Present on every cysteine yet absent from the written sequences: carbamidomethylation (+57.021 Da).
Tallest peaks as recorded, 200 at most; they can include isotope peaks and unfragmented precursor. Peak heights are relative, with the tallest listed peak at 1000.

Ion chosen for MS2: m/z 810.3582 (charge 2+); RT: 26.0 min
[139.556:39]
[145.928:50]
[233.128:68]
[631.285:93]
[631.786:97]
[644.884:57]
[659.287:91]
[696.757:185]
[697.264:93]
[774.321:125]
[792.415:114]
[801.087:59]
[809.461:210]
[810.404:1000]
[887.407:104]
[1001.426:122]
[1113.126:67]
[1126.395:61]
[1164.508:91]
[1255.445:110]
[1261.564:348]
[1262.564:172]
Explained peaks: y10++ 631.285, y10++ iso1 631.786, y5 659.287, y6 774.321, y7 887.407, y9 1164.508, y10 1261.564, y10 iso1 1262.564
Suggested sequence: AGETPYNIDCSHQK (probable)
Formula: C67H102N20O25S; Mass error: -1.7 ppm; Backbone bonds with an ion: 5 of 13; Protein: Kinase D-interacting substrate of 220 kDa (KIDINS220, Q9ULH0); Position in protein: 403-416; Precursor neutral mass: 1618.702 Da

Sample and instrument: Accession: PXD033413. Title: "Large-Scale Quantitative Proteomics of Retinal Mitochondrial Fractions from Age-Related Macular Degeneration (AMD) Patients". Material from Homo sapiens was analysed. Experimental condition: material: retinal pigment epithelium, organelle-enriched fraction; clinical group: no AMD (Minnesota Grading System stage 1). The peptides result from digestion with trypsin. The instrument in this experiment was Orbitrap Fusion Lumos.